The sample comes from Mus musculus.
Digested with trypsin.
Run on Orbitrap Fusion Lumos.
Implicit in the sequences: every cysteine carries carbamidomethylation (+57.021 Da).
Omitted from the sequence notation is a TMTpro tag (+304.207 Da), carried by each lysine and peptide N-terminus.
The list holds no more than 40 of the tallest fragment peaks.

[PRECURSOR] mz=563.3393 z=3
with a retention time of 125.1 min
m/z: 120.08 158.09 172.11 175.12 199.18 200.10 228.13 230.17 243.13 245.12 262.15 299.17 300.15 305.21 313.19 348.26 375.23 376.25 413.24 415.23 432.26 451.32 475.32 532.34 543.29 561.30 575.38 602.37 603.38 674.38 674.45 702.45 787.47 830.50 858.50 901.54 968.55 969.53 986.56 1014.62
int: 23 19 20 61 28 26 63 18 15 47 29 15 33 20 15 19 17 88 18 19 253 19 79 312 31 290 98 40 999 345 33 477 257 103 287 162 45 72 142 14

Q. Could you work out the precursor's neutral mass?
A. 1686.996 Da, calculated as (m/z − 1.00728) × 3.

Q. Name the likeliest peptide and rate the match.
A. AVGAVQALIEGLSR, near certain, 99%

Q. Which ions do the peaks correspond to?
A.
158.09 y1-NH3+
172.11 int QA-CO
175.12 y1+
200.10 int QA
228.13 int VQ
243.13 int IE
245.12 y2-NH3+
262.15 y2+
299.17 int AVQ
300.15 int IEG
305.21 cleaved tag
313.19 int QAL
348.26 a1+
375.23 y3+
376.25 b1+
413.24 int LIEG
415.23 y4-NH3+
432.26 y4+
475.32 b2+
532.34 b3+
543.29 y5-H2O+
561.30 y5+
575.38 a4+
603.38 b4+
674.38 y6+
674.45 a5+
702.45 b5+
787.47 y7+
830.50 b6+
858.50 y8+
901.54 b7+
968.55 y9-H2O+
969.53 y9-NH3+
986.56 y9+
1014.62 b8+

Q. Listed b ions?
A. b1, b2, b3, b4, b5, b6, b7 and b8.

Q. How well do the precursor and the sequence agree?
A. Error +0.5 ppm vs. calculated m/z 563.3390.

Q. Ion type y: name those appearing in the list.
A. y1, y2, y3, y4, y5, y6, y7, y8 and y9.

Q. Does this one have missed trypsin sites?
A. Missed cleavages: none.